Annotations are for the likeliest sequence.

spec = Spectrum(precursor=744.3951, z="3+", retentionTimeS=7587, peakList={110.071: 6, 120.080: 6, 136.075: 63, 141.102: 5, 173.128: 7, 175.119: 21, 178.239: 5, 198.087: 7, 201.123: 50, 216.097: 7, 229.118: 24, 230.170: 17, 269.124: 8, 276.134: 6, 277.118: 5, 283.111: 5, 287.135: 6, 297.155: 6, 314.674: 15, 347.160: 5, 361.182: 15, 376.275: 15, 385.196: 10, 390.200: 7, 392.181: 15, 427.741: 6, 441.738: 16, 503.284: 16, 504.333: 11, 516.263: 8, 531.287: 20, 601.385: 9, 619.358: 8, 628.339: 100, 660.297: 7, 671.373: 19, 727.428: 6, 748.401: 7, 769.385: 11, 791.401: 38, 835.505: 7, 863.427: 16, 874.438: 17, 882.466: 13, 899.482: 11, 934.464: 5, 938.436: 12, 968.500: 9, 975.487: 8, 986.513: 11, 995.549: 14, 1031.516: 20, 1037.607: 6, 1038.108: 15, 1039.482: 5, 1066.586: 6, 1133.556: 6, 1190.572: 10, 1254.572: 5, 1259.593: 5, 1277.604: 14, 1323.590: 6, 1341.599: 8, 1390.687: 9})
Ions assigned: 376.28 y1, 504.33 y2, 619.36 y3, 748.40 y4, 863.43 y5, 934.46 y6, 1031.52 y7, 516.26 y7 2+, 390.20 b1, 503.28 b2, 671.37 b4, 899.48 b6, 986.51 b7, 968.50 b7-H2O, 230.17 intact tag
Best match: (+229.16)-C(+57.02)IPALDSITPAN(+0.98)EDQK(+229.16) - firm, 99%
PTMs: a TMT 6/10/11-plex tag on the N-terminus, carbamidomethylation on C1, deamidation on N12 and a TMT 6/10/11-plex tag on K16 | Formula: C90[13C]8H161N21[15N]2O33S | Bonds covered: 12 of 15 | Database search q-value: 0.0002 | Source protein: 60 kDa heat shock protein, mitochondrial (A0ABI7YC12) | Residues: 437-452 | Taxon: Felis catus

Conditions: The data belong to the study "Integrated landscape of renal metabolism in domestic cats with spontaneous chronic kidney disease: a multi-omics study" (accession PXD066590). Biological source: Felis catus. Tissue bead-beaten in RIPA, spiked with beta-lactoglobulin, reduced, alkylated, acetone precipitated, trypsin/Lys-C digested, TMT 6-plex labelled, pooled, RP and SCX cleaned; nanoLC-MS/MS on Orbitrap Fusion Lumos, three injections per TMT set. Sample conditions: material: kidney cortex. The proteins had been digested by trypsin. Source instrument: Orbitrap Fusion Lumos.